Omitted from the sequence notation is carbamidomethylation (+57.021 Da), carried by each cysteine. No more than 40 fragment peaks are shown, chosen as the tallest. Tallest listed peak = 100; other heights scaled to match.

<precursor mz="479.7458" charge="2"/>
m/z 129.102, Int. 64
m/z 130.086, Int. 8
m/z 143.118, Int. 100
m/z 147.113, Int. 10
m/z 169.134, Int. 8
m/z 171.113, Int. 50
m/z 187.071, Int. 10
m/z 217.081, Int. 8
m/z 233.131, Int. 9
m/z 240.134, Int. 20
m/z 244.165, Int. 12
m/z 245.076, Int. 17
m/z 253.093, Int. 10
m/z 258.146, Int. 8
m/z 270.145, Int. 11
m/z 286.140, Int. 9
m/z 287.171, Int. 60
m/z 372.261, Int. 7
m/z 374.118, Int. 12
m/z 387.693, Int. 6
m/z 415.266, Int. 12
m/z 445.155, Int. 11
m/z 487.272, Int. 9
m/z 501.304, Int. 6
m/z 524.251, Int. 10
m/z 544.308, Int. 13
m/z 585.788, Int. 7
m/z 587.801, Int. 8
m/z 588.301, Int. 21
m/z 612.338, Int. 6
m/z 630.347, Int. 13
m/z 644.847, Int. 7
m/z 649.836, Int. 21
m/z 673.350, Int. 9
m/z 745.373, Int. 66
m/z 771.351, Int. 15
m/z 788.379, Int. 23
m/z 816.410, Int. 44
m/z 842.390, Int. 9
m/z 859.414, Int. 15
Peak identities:
* 147.11 = y1
* 244.17 = y2
* 415.27 = y3
* 544.31 = y4
* 673.35 = y5
* 788.38 = y6
* 859.41 = y7
* 171.11 = b2
* 286.14 = b3
* 129.10 = y1-H2O
* 130.09 = y1-NH3
* 771.35 = y6-NH3
* 842.39 = y7-NH3
* 143.12 = a2
* 258.15 = a3
* 374.12 = int(DEE)
* 445.16 = int(ADEE)
Candidate peptides: {"VADEEK(carb)PK": "70%"}
Neutral mass: 957.477 Da

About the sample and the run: Enzymatic digestion was performed using trypsin. These are HCD spectra acquired on Orbitrap Exploris 480.